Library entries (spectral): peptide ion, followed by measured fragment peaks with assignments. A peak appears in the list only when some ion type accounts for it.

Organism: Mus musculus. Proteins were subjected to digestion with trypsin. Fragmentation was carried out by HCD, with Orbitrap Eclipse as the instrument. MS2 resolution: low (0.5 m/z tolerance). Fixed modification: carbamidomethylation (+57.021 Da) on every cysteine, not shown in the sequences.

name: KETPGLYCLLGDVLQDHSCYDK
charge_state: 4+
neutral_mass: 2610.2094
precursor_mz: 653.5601
M/Z;Int.;Annotation
359.19;8;b(3)
475.48;11;b(8) 2+
531.92;13;b(9) 2+
583.55;16;y(9) 2+
585.15;6;y(4)
626.41;28;b(6)
627.36;8;b(6) 13C
633.02;13;y(10) 2+
672.37;7;y(5)
690.55;15;y(11) 2+
719.13;100;y(12) 2+
775.39;32;y(13) 2+
789.32;14;b(7)
809.27;8;y(6)
831.88;11;y(14) 2+
912.21;15;y(15) 2+
924.44;8;y(7)
949.60;16;b(8)
950.55;10;b(8) 13C
1052.46;11;y(8)
1062.51;14;b(9)
1063.53;10;b(9) 13C
$$$$
Confidence: 99%

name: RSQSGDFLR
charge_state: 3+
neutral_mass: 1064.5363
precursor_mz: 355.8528
M/Z;Int.;Annotation
216.14;31;a(2)
244.21;85;b(2)
288.20;96;y(2)
372.18;55;b(3)
435.27;100;y(3)
550.33;57;y(4)
607.35;32;y(5)
$$$$
Confidence: 99%